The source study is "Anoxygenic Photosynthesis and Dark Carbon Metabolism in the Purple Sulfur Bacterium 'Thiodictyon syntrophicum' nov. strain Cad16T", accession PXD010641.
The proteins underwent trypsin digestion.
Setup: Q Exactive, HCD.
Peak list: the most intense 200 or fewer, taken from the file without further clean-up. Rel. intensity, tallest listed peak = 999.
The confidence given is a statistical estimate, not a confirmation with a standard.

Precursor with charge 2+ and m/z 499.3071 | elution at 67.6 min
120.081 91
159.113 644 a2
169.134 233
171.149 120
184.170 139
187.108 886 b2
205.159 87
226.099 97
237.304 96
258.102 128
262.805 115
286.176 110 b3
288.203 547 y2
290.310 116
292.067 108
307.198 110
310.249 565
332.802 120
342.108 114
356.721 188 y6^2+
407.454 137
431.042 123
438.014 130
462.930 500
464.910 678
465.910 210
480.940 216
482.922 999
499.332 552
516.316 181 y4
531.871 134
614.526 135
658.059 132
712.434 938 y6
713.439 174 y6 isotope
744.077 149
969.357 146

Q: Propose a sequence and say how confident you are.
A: SVVPVLDLR, probability 98%

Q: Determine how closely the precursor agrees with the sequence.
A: Error +2.9 ppm vs. calculated m/z 499.3057.

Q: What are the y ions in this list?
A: y2, y4 and y6.